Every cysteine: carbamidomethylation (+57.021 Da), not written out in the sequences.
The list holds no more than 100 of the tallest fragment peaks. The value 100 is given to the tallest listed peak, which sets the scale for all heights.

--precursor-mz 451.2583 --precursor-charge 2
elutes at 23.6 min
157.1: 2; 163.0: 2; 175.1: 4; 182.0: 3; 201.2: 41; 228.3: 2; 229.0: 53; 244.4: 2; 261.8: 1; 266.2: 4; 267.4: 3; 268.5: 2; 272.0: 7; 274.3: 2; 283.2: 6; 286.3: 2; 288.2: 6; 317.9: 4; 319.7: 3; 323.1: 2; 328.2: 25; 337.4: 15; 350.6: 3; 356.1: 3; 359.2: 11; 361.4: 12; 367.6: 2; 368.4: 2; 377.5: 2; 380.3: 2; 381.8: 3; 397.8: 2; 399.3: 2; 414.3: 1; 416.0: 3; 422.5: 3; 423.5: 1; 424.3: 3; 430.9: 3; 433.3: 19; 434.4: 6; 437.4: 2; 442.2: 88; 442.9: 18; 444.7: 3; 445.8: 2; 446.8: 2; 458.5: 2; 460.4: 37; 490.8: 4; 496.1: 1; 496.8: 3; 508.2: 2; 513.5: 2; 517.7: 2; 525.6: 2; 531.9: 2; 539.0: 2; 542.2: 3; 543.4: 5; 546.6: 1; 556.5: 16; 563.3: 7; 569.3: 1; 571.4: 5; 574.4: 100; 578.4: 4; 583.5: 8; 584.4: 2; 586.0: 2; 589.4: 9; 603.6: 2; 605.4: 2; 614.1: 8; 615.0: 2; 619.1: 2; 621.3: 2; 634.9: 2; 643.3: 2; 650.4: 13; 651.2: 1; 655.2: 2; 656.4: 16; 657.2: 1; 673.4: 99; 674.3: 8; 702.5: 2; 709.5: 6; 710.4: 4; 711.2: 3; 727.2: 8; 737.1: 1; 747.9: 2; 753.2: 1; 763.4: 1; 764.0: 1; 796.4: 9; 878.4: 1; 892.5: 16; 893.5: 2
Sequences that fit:
1. DLVNTAIR, probability 99%
Elemental formula: C38H68N12O13 | Intensity explained: 52% | Cleavages seen: 6 of 7 | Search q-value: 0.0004 | Protein match: ATP-dependent protease ATPase subunit ClpY (clpY, A0A1F2PDL3) | Measured neutral mass: 900.502 Da
Annotation: y1-H2O = 157.1; y1 = 175.1; a2 = 201.2; b2 = 229.0; y2 = 288.2; b3 = 328.2; y6++ = 337.4; y3 = 359.2; b4-H2O = 424.3; y4 = 460.4; b5 = 543.4; y5 = 574.4; y6-NH3 = 656.4; y6 = 673.4; y6 isotope = 674.3; b7-H2O = 709.5

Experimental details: Species in the dataset: Acetobacterium wieringae and Anaerotignum neopropionicum DSM 3847. Recorded for this sample: strain: Acetobacterium wieringae strain JM + Anaerotignum neopropionicum DSM 3847; material: cell pellet; treatment: carbon monoxide with 20 mM acetate; medium: basal medium with 1 mM formate, 0.1 g/L yeast extract, 20 mM acetate, CO/N2/CO2 (50:30:20) headspace; time: day 15; extract: SDS lysate, in-gel trypsin digest; fraction: gel slice 2. Enzymatic digestion was performed using trypsin. How were the spectra acquired? On LTQ Orbitrap, using CID. MS2 resolution: low (0.5 m/z tolerance).